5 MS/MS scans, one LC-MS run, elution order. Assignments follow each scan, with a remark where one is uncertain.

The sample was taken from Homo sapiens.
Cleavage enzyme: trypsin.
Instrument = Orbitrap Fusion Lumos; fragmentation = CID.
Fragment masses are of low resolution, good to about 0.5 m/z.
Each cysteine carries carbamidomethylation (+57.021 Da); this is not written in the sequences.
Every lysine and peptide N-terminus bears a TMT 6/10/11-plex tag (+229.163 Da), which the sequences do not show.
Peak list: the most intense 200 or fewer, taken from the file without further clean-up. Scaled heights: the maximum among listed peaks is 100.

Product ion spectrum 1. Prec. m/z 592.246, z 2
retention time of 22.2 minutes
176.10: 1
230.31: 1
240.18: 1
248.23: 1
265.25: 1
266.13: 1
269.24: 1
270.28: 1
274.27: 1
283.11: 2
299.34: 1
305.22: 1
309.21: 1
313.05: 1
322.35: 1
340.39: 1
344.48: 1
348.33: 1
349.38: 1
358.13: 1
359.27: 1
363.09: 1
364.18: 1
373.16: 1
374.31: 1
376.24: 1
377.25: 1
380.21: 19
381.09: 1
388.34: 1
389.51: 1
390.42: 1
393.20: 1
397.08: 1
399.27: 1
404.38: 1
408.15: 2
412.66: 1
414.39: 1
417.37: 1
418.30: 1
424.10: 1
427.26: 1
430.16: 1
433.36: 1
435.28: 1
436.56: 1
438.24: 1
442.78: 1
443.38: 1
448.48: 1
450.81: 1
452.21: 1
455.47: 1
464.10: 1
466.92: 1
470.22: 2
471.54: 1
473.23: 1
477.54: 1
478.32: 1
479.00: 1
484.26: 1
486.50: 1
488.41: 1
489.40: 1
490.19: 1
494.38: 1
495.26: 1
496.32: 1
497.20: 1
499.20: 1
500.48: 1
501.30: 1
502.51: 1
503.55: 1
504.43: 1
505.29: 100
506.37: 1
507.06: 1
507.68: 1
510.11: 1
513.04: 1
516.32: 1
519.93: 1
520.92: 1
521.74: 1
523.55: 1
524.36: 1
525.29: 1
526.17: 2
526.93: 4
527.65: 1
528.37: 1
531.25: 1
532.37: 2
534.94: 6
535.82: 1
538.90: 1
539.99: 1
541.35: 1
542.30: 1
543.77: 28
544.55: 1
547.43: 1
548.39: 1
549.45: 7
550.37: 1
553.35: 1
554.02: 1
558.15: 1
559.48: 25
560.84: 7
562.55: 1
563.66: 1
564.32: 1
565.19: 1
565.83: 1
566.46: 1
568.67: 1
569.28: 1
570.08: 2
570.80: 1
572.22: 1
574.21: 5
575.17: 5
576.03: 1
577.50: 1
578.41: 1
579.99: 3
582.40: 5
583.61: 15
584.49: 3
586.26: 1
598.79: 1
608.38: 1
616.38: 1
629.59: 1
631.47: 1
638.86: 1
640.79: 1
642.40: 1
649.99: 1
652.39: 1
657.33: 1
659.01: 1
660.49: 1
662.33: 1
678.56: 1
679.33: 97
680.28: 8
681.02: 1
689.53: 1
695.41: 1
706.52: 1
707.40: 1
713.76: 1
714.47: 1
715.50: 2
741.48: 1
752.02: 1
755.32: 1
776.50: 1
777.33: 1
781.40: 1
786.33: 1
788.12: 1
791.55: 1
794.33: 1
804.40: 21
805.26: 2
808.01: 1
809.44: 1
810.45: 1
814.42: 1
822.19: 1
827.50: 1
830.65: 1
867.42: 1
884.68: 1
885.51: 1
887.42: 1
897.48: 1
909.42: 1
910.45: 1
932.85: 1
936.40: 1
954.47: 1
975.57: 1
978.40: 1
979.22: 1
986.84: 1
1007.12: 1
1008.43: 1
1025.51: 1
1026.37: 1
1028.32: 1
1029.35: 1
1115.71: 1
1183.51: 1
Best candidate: no reliable match

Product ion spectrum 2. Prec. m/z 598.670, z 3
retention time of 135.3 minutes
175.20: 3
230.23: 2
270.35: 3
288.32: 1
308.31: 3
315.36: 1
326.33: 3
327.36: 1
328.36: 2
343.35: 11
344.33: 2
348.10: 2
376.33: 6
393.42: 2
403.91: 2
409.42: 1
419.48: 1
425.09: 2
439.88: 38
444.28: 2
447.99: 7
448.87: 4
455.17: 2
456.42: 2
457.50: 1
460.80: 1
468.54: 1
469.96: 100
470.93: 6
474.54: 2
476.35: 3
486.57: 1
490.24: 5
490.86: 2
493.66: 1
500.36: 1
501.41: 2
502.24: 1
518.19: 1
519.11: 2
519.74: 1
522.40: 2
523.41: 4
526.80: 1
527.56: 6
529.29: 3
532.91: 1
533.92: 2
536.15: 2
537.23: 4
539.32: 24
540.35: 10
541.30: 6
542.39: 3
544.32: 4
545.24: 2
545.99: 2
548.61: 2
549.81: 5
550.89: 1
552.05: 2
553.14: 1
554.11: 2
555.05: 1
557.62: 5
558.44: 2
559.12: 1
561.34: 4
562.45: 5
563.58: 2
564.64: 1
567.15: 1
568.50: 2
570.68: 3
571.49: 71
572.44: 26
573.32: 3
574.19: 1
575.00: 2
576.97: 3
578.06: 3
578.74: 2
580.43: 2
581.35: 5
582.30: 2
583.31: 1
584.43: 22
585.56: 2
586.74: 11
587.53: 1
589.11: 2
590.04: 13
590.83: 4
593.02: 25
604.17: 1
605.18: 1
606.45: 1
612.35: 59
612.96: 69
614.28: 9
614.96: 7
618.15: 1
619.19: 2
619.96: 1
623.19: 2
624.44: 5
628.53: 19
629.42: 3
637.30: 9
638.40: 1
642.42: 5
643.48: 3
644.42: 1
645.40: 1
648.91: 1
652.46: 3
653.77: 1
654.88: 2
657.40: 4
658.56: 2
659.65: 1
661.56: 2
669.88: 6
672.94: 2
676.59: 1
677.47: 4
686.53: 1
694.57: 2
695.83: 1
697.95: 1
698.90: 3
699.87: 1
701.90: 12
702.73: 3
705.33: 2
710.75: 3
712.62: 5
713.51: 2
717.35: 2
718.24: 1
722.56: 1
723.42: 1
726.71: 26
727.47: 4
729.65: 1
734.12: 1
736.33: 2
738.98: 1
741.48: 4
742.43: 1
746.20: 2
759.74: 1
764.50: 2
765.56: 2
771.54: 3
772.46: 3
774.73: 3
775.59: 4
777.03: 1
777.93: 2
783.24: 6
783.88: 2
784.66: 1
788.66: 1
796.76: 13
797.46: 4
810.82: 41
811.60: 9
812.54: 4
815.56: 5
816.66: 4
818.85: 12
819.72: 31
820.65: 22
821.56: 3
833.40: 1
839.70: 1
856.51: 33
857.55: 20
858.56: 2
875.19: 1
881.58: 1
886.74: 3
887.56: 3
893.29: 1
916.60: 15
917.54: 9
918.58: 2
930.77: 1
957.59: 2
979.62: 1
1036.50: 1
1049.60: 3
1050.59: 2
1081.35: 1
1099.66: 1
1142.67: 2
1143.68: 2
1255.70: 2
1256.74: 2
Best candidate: LLDAVDTYIPVPAR plus a sodium ion in place of a proton (+21.982 Da), site not determined, high
Interpreted peaks:
175.20 y1+
343.35 b1+ or y3+
439.88 b6++
539.32 y5+
540.35 y5+ isotope
571.49 b3+
572.44 b3+ isotope
576.97 y10++
593.02 p-H2O+++
612.35 y11++
624.44 b4-H2O+
628.53 b9++
642.42 b4+
652.46 y6+
669.88 y12++
726.71 b11++ or y13++
741.48 b5+
742.43 b5+ isotope
810.82 b13++
815.56 y7+
916.60 y8+
917.54 y8+ isotope
1142.67 b8+
1143.68 b8+ isotope
1255.70 b9+
1256.74 b9+ isotope

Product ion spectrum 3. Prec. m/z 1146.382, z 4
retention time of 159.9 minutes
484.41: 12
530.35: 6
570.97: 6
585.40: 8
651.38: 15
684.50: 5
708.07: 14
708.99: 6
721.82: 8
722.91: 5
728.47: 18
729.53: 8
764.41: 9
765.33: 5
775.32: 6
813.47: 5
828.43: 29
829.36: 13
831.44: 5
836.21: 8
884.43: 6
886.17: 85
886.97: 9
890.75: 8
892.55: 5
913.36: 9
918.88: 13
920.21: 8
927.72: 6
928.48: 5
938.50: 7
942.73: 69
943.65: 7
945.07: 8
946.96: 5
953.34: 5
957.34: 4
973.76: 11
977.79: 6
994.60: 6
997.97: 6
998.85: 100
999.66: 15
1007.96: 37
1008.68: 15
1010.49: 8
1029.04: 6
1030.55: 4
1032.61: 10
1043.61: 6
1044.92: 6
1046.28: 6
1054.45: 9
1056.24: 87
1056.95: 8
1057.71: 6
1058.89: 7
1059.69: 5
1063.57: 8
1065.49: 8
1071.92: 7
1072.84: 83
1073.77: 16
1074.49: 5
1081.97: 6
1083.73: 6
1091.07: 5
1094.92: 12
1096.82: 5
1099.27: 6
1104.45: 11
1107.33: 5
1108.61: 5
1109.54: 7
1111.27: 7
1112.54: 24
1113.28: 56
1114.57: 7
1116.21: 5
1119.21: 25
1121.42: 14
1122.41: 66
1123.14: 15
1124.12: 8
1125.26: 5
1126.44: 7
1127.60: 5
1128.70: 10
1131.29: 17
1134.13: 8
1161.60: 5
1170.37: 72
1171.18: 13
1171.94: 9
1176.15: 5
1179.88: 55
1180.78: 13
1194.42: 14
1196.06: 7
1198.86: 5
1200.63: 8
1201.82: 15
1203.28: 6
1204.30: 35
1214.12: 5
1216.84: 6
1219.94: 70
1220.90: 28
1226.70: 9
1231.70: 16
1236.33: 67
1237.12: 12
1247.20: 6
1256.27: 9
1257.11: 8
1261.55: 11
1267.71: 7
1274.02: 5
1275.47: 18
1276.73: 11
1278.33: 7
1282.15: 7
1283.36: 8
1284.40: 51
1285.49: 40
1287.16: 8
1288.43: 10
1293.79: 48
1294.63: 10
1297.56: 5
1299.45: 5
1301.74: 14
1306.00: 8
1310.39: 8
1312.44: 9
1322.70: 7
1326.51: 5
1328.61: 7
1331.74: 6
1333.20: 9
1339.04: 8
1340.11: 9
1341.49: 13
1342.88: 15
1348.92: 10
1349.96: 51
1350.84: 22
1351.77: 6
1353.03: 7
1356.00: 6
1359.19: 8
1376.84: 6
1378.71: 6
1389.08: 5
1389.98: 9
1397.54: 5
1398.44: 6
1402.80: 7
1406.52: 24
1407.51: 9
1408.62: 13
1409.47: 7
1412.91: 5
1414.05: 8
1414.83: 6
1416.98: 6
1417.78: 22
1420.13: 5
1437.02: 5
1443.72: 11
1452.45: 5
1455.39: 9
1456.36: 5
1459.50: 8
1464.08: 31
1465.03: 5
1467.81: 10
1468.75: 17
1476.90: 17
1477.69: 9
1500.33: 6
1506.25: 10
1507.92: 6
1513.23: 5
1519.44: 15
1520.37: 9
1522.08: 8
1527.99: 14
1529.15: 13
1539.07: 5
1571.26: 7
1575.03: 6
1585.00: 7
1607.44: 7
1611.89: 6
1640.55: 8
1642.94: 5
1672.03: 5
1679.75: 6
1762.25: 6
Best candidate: DKEIDLELLQDLMEVDIDPLDIDLEKDPLAAK with an M+1 precursor, moderate; alternatively DKEIDLELLQ[+0.9840]DLMEVDIDPLDIDLEKDPLAAK, very low
Interpreted peaks for the first candidate:
651.38 b7++
708.07 b8++
728.47 y5+
729.53 y5+ isotope
764.41 b9++
831.44 b3+
836.21 y11++
886.17 b11++
942.73 b12++
998.85 y14++
1007.96 b13++
1056.24 y15++
1072.84 b14++
1112.54 y16++
1122.41 b15++
1170.37 y17++
1179.88 b16++
1200.63 y7+
1219.94 y18++
1236.33 b17++
1284.40 y19++
1293.79 b18++
1301.74 b7+
1349.96 y20++
1389.98 b20-H2O++
1406.52 y21++
1464.08 y22++
1527.99 b9+ or y23++

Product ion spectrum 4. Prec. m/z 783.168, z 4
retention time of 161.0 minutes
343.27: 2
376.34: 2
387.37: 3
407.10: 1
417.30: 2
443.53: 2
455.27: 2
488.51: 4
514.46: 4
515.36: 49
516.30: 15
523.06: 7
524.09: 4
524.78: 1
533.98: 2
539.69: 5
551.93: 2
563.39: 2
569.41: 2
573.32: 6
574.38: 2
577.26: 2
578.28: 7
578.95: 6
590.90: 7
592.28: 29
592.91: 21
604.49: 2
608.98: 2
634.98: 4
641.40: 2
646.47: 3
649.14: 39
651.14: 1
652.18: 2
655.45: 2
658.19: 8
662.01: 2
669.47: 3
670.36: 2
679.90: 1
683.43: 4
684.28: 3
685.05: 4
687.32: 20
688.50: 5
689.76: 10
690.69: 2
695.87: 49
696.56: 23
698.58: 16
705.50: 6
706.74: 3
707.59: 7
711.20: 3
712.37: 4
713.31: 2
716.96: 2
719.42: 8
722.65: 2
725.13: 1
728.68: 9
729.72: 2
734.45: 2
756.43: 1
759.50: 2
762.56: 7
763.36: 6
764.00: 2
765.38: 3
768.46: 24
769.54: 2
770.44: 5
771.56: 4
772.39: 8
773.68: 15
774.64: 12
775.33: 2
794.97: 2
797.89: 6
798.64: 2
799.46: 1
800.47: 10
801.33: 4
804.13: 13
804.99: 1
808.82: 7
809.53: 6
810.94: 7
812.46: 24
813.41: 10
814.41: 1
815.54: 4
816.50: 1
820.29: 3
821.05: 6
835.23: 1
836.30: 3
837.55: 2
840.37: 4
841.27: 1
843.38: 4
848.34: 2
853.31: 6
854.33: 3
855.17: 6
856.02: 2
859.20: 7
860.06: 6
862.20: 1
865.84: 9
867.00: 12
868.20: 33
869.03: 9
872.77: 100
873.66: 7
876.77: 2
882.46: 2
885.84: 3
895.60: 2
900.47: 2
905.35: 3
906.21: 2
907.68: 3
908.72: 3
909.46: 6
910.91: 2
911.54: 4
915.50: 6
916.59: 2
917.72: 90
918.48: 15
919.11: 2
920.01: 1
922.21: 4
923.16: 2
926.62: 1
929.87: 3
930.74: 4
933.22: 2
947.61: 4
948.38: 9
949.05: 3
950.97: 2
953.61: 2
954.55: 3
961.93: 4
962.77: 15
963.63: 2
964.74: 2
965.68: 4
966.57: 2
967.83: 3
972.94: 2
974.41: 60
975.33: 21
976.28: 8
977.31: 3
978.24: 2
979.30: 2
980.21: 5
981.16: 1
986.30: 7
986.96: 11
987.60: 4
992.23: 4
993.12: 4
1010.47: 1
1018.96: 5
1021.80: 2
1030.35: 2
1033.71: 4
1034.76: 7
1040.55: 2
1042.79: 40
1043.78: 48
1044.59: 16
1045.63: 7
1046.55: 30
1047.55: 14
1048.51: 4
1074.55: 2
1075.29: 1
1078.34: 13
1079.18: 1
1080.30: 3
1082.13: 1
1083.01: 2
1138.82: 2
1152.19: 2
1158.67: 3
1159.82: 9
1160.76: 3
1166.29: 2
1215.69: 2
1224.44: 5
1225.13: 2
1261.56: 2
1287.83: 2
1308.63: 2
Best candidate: LGDPAEYAHLVQAIIENPFLNGEVIR with a sodium ion in place of a proton (+21.982 Da) (unlocalised), high
Interpreted peaks:
387.37 y3+
515.36 b3+
516.30 y4+
573.32 y5+
574.38 y5+ isotope
592.28 b9++
649.14 b10++
683.43 b5+
684.28 b5+ isotope
687.32 y6+
688.50 y6+ isotope
695.87 y18+++
698.58 b11++
719.42 y19+++
768.46 y13++
773.68 y20+++
800.47 y7+
801.33 y7+ isotope
804.13 y14++
812.46 b6+
813.41 b6+ isotope
868.20 y15++
872.77 y23+++
917.72 y16++
974.41 y17++
986.96 b16++
1042.79 y18++
1043.78 b17++
1044.59 y9+
1045.63 y9+ isotope
1046.55 b8+
1047.55 b8+ isotope
1078.34 y19++
1158.67 y10+
1159.82 y20++

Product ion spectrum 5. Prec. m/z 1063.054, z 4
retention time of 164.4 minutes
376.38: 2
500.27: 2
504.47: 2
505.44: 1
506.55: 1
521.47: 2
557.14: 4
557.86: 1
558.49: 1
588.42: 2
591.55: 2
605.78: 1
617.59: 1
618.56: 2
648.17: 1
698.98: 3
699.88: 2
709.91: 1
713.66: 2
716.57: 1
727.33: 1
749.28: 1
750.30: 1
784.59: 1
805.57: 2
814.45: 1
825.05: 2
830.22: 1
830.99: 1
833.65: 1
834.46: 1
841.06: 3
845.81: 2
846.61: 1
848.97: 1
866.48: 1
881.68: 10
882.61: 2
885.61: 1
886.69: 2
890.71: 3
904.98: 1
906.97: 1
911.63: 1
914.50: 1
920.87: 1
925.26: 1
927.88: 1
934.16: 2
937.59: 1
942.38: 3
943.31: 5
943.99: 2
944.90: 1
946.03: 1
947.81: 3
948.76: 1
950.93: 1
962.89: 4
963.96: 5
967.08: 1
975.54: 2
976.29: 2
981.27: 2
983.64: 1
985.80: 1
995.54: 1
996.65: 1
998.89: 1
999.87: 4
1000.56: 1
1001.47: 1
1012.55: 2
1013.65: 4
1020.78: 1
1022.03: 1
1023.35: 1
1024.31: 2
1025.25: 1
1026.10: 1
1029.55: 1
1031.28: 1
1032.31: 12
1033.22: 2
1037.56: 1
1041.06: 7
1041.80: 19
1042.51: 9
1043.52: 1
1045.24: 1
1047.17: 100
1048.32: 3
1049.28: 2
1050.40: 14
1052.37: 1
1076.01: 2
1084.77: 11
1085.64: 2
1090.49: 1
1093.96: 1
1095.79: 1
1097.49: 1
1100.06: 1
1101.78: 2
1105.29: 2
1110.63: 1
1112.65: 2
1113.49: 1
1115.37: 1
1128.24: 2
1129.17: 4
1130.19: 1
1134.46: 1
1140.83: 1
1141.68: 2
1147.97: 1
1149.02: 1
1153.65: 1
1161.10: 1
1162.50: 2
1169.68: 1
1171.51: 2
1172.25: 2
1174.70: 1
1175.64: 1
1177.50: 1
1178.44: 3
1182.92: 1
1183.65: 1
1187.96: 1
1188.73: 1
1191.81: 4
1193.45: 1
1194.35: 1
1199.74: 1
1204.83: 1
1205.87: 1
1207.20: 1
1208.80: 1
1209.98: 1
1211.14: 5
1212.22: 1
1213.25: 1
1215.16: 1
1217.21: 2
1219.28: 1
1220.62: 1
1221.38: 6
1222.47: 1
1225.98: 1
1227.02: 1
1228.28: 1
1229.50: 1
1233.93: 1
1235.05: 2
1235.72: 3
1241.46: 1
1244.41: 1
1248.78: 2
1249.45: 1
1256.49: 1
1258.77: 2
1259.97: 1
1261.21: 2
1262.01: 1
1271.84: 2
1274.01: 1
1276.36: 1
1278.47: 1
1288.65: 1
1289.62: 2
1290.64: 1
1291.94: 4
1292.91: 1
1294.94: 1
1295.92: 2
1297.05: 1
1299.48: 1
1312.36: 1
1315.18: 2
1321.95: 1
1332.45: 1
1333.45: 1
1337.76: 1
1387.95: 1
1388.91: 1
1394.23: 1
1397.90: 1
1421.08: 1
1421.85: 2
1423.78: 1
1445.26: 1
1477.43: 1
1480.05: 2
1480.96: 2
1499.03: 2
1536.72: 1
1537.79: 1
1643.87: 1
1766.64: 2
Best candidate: VASVASTLETTFETISTLSGVDLENGTCSHPLIPDK with an M+1 precursor, high
Interpreted peaks:
698.98 y10++
881.68 b15-H2O++
962.89 y15++
1032.31 b18-H2O++
1084.77 y18++ or b19++
1191.81 y20++
1211.14 b22-H2O++
1291.94 y22++